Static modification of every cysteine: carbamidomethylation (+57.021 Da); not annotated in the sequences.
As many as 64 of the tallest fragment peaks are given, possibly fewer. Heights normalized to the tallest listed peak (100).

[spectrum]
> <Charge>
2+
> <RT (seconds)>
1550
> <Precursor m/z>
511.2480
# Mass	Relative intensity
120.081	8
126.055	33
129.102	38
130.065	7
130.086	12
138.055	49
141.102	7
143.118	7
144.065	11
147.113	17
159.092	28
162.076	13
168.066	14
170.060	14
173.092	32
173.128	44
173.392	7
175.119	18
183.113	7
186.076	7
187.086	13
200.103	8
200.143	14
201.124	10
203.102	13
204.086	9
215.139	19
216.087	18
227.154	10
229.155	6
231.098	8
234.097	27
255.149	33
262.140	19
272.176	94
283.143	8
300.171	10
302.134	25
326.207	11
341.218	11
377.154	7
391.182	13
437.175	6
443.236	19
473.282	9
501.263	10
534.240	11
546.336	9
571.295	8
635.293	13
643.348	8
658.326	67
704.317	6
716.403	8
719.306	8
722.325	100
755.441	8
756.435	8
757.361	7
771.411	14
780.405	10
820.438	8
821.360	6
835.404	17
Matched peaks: y1 (175.119) | y5 (635.293) | y6 (722.325) | y7 (835.404) | b2 (300.171) | y6-H2O (704.317) | a2 (272.176) | imm. W (159.092)
Possible peptides: {"WISSQMNR": "toss-up", "WISAQM[+15.9949]NR": "long shot"}
The fragments do not clearly separate these candidates.
Precursor neutral mass: 1020.481 Da

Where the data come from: Recorded for this sample: organism: human gut microbiota; material: fecal microbes (stool). Protein digestion was performed with trypsin. The measurements used Orbitrap Fusion as the mass spectrometer and HCD for fragmentation.